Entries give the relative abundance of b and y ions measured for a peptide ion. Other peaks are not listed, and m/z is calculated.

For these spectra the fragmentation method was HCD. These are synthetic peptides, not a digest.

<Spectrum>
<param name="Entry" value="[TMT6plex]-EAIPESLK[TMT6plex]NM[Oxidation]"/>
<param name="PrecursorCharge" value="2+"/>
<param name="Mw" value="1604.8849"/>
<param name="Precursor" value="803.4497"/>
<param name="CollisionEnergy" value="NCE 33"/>
<msms>
<ion mz="359.213" relInt="25" annotation="b1"/>
<ion mz="430.250" relInt="59" annotation="b2"/>
<ion mz="532.286" relInt="4" annotation="y7++"/>
<ion mz="543.334" relInt="100" annotation="b3"/>
<ion mz="637.354" relInt="4" annotation="y3"/>
<ion mz="663.905" relInt="13" annotation="b8++"/>
<ion mz="720.927" relInt="21" annotation="b9++"/>
<ion mz="769.429" relInt="8" annotation="b5"/>
<ion mz="837.470" relInt="5" annotation="y5"/>
<ion mz="969.545" relInt="4" annotation="b7"/>
<ion mz="1063.566" relInt="44" annotation="y7"/>
<ion mz="1176.650" relInt="4" annotation="y8"/>
<ion mz="1247.687" relInt="5" annotation="y9"/>
</msms>
</Spectrum>

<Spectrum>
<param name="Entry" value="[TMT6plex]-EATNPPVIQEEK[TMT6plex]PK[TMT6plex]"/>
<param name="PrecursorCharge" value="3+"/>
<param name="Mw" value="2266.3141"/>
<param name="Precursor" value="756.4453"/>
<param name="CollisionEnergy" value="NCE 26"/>
<msms>
<ion mz="359.213" relInt="17" annotation="b1"/>
<ion mz="376.276" relInt="11" annotation="y1"/>
<ion mz="415.797" relInt="33" annotation="y3++"/>
<ion mz="430.250" relInt="12" annotation="b2"/>
<ion mz="473.328" relInt="54" annotation="y2"/>
<ion mz="480.318" relInt="26" annotation="y4++"/>
<ion mz="531.298" relInt="12" annotation="b3"/>
<ion mz="544.839" relInt="14" annotation="y5++"/>
<ion mz="608.869" relInt="13" annotation="y6++"/>
<ion mz="645.341" relInt="63" annotation="b4"/>
<ion mz="665.411" relInt="19" annotation="y7++"/>
<ion mz="763.471" relInt="13" annotation="y9++"/>
<ion mz="811.998" relInt="100" annotation="y10++"/>
<ion mz="830.586" relInt="8" annotation="y3"/>
<ion mz="869.019" relInt="17" annotation="y11++"/>
<ion mz="898.004" relInt="60" annotation="b12++"/>
<ion mz="919.543" relInt="14" annotation="y12++"/>
<ion mz="938.514" relInt="17" annotation="b7"/>
<ion mz="946.530" relInt="20" annotation="b13++"/>
<ion mz="955.062" relInt="18" annotation="y13++"/>
<ion mz="959.629" relInt="7" annotation="y4"/>
<ion mz="1051.599" relInt="8" annotation="b8"/>
<ion mz="1088.672" relInt="8" annotation="y5"/>
<ion mz="1179.657" relInt="3" annotation="b9"/>
<ion mz="1216.730" relInt="9" annotation="y6"/>
<ion mz="1308.700" relInt="5" annotation="b10"/>
<ion mz="1329.814" relInt="4" annotation="y7"/>
<ion mz="1437.742" relInt="6" annotation="b11"/>
<ion mz="1525.935" relInt="2" annotation="y9"/>
</msms>
</Spectrum>

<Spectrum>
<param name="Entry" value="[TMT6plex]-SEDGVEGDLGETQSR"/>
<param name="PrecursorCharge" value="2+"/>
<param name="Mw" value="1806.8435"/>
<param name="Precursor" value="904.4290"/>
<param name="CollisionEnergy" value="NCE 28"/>
<msms>
<ion mz="175.119" relInt="9" annotation="y1"/>
<ion mz="262.151" relInt="3" annotation="y2"/>
<ion mz="317.202" relInt="9" annotation="b1"/>
<ion mz="390.210" relInt="3" annotation="y3"/>
<ion mz="446.245" relInt="15" annotation="b2"/>
<ion mz="491.257" relInt="22" annotation="y4"/>
<ion mz="561.272" relInt="100" annotation="b3"/>
<ion mz="618.293" relInt="5" annotation="b4"/>
<ion mz="677.321" relInt="6" annotation="y6"/>
<ion mz="717.362" relInt="13" annotation="b5"/>
<ion mz="790.405" relInt="66" annotation="y7"/>
<ion mz="846.404" relInt="17" annotation="b6"/>
<ion mz="905.432" relInt="14" annotation="y8"/>
<ion mz="962.454" relInt="13" annotation="y9"/>
<ion mz="1018.453" relInt="36" annotation="b8"/>
<ion mz="1091.496" relInt="5" annotation="y10"/>
<ion mz="1131.537" relInt="3" annotation="b9"/>
<ion mz="1247.586" relInt="20" annotation="y12"/>
<ion mz="1317.601" relInt="4" annotation="b11"/>
<ion mz="1362.613" relInt="2" annotation="y13"/>
</msms>
</Spectrum>

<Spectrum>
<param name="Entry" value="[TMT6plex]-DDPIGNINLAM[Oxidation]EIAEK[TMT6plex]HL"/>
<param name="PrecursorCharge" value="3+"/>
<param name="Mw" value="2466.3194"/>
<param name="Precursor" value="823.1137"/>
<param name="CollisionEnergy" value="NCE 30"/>
<msms>
<ion mz="269.161" relInt="43" annotation="y2"/>
<ion mz="345.197" relInt="14" annotation="b1"/>
<ion mz="413.753" relInt="29" annotation="y5++"/>
<ion mz="460.224" relInt="100" annotation="b2"/>
<ion mz="470.295" relInt="14" annotation="y6++"/>
<ion mz="557.277" relInt="14" annotation="b3"/>
<ion mz="608.334" relInt="29" annotation="y8++"/>
<ion mz="626.419" relInt="29" annotation="y3"/>
<ion mz="643.852" relInt="14" annotation="y9++"/>
<ion mz="670.361" relInt="57" annotation="b4"/>
<ion mz="700.394" relInt="14" annotation="y10++"/>
<ion mz="727.382" relInt="14" annotation="b5"/>
<ion mz="755.461" relInt="43" annotation="y4"/>
<ion mz="757.416" relInt="29" annotation="y11++"/>
<ion mz="826.498" relInt="100" annotation="y5"/>
<ion mz="841.425" relInt="86" annotation="b6"/>
<ion mz="939.582" relInt="29" annotation="y6"/>
<ion mz="954.509" relInt="43" annotation="b7"/>
<ion mz="1004.559" relInt="29" annotation="y16++"/>
<ion mz="1068.552" relInt="71" annotation="b8"/>
<ion mz="1100.090" relInt="43" annotation="b16++"/>
<ion mz="1181.636" relInt="29" annotation="b9"/>
<ion mz="1215.661" relInt="14" annotation="y8"/>
<ion mz="1252.673" relInt="29" annotation="b10"/>
<ion mz="1286.698" relInt="14" annotation="y9"/>
</msms>
</Spectrum>

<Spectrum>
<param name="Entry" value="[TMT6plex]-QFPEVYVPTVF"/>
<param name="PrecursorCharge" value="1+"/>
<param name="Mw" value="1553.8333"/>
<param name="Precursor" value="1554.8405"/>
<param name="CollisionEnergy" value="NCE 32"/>
<msms>
<ion mz="358.229" relInt="25" annotation="b1"/>
<ion mz="463.255" relInt="5" annotation="y4"/>
<ion mz="505.297" relInt="38" annotation="b2"/>
<ion mz="562.324" relInt="1" annotation="y5"/>
<ion mz="602.350" relInt="1" annotation="b3"/>
<ion mz="731.393" relInt="36" annotation="b4"/>
<ion mz="830.461" relInt="53" annotation="b5"/>
<ion mz="993.524" relInt="100" annotation="b6"/>
<ion mz="1092.593" relInt="66" annotation="b7"/>
<ion mz="1290.693" relInt="3" annotation="b9"/>
<ion mz="1389.762" relInt="2" annotation="b10"/>
</msms>
</Spectrum>

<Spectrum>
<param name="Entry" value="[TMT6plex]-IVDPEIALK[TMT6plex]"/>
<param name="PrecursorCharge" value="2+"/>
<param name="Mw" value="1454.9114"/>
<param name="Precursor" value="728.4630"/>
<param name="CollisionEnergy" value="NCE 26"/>
<msms>
<ion mz="343.254" relInt="21" annotation="b1"/>
<ion mz="376.276" relInt="10" annotation="y1"/>
<ion mz="442.323" relInt="9" annotation="b2"/>
<ion mz="489.360" relInt="3" annotation="y2"/>
<ion mz="557.350" relInt="100" annotation="b3"/>
<ion mz="560.397" relInt="3" annotation="y3"/>
<ion mz="673.481" relInt="3" annotation="y4"/>
<ion mz="783.445" relInt="2" annotation="b5"/>
<ion mz="896.529" relInt="3" annotation="b6"/>
<ion mz="899.576" relInt="92" annotation="y6"/>
<ion mz="967.566" relInt="3" annotation="b7"/>
<ion mz="1014.603" relInt="11" annotation="y7"/>
<ion mz="1080.650" relInt="7" annotation="b8"/>
<ion mz="1113.672" relInt="12" annotation="y8"/>
</msms>
</Spectrum>

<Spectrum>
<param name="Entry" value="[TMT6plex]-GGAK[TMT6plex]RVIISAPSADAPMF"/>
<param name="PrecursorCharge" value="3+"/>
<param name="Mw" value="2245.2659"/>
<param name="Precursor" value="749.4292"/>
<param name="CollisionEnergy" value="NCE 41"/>
<msms>
<ion mz="166.086" relInt="9" annotation="y1"/>
<ion mz="297.127" relInt="20" annotation="y2"/>
<ion mz="394.180" relInt="17" annotation="y3"/>
<ion mz="464.808" relInt="9" annotation="b5++"/>
<ion mz="514.342" relInt="3" annotation="b6++"/>
<ion mz="570.885" relInt="10" annotation="b7++"/>
<ion mz="627.427" relInt="10" annotation="b8++"/>
<ion mz="670.943" relInt="32" annotation="b9++"/>
<ion mz="706.461" relInt="26" annotation="b10++"/>
<ion mz="754.987" relInt="5" annotation="b11++"/>
<ion mz="798.503" relInt="18" annotation="b12++"/>
<ion mz="834.022" relInt="7" annotation="b13++"/>
<ion mz="891.536" relInt="100" annotation="b14++"/>
<ion mz="927.054" relInt="5" annotation="b15++"/>
</msms>
</Spectrum>

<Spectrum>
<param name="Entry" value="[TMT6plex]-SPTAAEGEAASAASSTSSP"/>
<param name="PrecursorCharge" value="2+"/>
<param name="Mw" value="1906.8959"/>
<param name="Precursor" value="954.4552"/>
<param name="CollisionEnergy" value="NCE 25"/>
<msms>
<ion mz="116.071" relInt="20" annotation="y1"/>
<ion mz="203.103" relInt="28" annotation="y2"/>
<ion mz="317.202" relInt="16" annotation="b1"/>
<ion mz="391.182" relInt="12" annotation="y4"/>
<ion mz="478.214" relInt="20" annotation="y5"/>
<ion mz="565.246" relInt="16" annotation="y6"/>
<ion mz="586.340" relInt="16" annotation="b4"/>
<ion mz="657.377" relInt="24" annotation="b5"/>
<ion mz="786.419" relInt="32" annotation="b6"/>
<ion mz="936.427" relInt="52" annotation="y11"/>
<ion mz="972.484" relInt="52" annotation="b8"/>
<ion mz="1043.521" relInt="56" annotation="b9"/>
<ion mz="1114.558" relInt="100" annotation="b10"/>
<ion mz="1201.590" relInt="64" annotation="b11"/>
<ion mz="1272.627" relInt="60" annotation="b12"/>
<ion mz="1343.664" relInt="80" annotation="b13"/>
<ion mz="1430.696" relInt="32" annotation="b14"/>
<ion mz="1517.728" relInt="16" annotation="b15"/>
</msms>
</Spectrum>

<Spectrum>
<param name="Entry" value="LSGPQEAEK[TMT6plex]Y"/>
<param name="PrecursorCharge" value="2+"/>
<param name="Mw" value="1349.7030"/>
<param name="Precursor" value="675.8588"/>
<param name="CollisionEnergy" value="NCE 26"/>
<msms>
<ion mz="201.123" relInt="3" annotation="b2"/>
<ion mz="483.256" relInt="3" annotation="b5"/>
<ion mz="539.339" relInt="36" annotation="y2"/>
<ion mz="547.290" relInt="83" annotation="y7++"/>
<ion mz="575.801" relInt="88" annotation="y8++"/>
<ion mz="585.322" relInt="39" annotation="b9++"/>
<ion mz="612.299" relInt="12" annotation="b6"/>
<ion mz="619.317" relInt="26" annotation="y9++"/>
<ion mz="668.382" relInt="68" annotation="y3"/>
<ion mz="683.336" relInt="9" annotation="b7"/>
<ion mz="739.419" relInt="100" annotation="y4"/>
<ion mz="812.378" relInt="5" annotation="b8"/>
<ion mz="868.461" relInt="62" annotation="y5"/>
<ion mz="996.520" relInt="16" annotation="y6"/>
<ion mz="1093.573" relInt="7" annotation="y7"/>
<ion mz="1150.594" relInt="14" annotation="y8"/>
<ion mz="1237.626" relInt="2" annotation="y9"/>
</msms>
</Spectrum>

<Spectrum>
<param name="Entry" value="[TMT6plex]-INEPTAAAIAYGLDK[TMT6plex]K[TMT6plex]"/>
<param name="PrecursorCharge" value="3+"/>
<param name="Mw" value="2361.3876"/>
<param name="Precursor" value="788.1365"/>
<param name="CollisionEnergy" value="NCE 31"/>
<msms>
<ion mz="343.254" relInt="27" annotation="b1"/>
<ion mz="367.270" relInt="100" annotation="y2++"/>
<ion mz="376.276" relInt="9" annotation="y1"/>
<ion mz="457.297" relInt="9" annotation="b2"/>
<ion mz="509.837" relInt="18" annotation="y5++"/>
<ion mz="586.340" relInt="27" annotation="b3"/>
<ion mz="591.368" relInt="18" annotation="y6++"/>
<ion mz="626.887" relInt="18" annotation="y7++"/>
<ion mz="733.534" relInt="9" annotation="y2"/>
<ion mz="889.035" relInt="18" annotation="y13++"/>
<ion mz="997.552" relInt="9" annotation="b8"/>
<ion mz="1010.578" relInt="9" annotation="y15++"/>
<ion mz="1018.666" relInt="9" annotation="y5"/>
</msms>
</Spectrum>

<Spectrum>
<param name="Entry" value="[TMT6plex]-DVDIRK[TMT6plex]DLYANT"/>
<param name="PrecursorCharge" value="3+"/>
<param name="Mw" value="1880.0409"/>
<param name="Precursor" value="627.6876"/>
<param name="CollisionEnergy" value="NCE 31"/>
<msms>
<ion mz="234.108" relInt="1" annotation="y2"/>
<ion mz="345.197" relInt="2" annotation="b1"/>
<ion mz="559.292" relInt="66" annotation="b3"/>
<ion mz="650.885" relInt="3" annotation="b7++"/>
<ion mz="661.885" relInt="100" annotation="y9++"/>
<ion mz="768.933" relInt="3" annotation="y11++"/>
</msms>
</Spectrum>

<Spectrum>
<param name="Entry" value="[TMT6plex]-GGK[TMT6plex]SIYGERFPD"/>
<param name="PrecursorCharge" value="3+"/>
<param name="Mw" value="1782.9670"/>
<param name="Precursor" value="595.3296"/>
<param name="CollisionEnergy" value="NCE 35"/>
<msms>
<ion mz="134.045" relInt="6" annotation="y1"/>
<ion mz="231.098" relInt="100" annotation="y2"/>
<ion mz="351.239" relInt="6" annotation="b3++"/>
<ion mz="378.166" relInt="18" annotation="y3"/>
<ion mz="394.755" relInt="25" annotation="b4++"/>
<ion mz="451.297" relInt="49" annotation="b5++"/>
<ion mz="532.829" relInt="41" annotation="b6++"/>
<ion mz="534.267" relInt="18" annotation="y4"/>
<ion mz="561.340" relInt="40" annotation="b7++"/>
<ion mz="625.861" relInt="68" annotation="b8++"/>
<ion mz="703.911" relInt="7" annotation="b9++"/>
<ion mz="720.331" relInt="13" annotation="y6"/>
<ion mz="749.399" relInt="10" annotation="y11++"/>
<ion mz="883.394" relInt="21" annotation="y7"/>
<ion mz="996.479" relInt="7" annotation="y8"/>
<ion mz="1083.510" relInt="7" annotation="y9"/>
</msms>
</Spectrum>